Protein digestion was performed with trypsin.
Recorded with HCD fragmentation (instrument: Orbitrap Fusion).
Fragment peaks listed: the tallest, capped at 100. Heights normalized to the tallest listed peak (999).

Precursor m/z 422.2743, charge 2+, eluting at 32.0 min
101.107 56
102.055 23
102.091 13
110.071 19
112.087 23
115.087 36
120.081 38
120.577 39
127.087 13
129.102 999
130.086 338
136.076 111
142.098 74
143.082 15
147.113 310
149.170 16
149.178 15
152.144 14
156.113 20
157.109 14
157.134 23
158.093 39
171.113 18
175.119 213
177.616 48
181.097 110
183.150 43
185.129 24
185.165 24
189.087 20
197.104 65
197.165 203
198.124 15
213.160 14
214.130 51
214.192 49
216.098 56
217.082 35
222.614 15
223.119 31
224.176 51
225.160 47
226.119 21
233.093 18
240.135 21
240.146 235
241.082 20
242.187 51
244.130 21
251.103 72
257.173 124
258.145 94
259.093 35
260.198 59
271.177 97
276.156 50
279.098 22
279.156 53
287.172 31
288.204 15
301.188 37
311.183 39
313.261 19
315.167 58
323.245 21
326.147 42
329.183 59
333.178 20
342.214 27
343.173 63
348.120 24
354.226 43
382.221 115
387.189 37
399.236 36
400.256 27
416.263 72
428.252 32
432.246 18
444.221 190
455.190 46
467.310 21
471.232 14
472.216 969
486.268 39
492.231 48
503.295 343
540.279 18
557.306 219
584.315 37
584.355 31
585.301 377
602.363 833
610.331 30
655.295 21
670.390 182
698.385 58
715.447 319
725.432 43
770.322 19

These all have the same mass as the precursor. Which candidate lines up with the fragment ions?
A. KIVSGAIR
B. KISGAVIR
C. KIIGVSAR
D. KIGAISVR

Option A.

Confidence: 0.99
What each peak is: 101.107 is a1 | 112.087 is Imm-R-NH3 | 157.109 is y1-H2O | 158.093 is y1-NH3 | 175.119 is y1 | 214.192 is a2 | 216.098 is internal SGA | 224.176 is b2-H2O | 225.160 is b2-NH3 | 226.119 is internal VSG-H2O | 242.187 is b2 | 244.130 is internal VSG | 271.177 is y2-NH3 | 288.204 is y2 | 313.261 is a3 | 315.167 is internal VSGA | 323.245 is b3-H2O | 329.183 is internal SGAI | 342.214 is y3-NH3 | 399.236 is y4-NH3 | 416.263 is y4 | 486.268 is y5-NH3 | 503.295 is y5 | 584.355 is y6-H2O | 602.363 is y6 | 715.447 is y7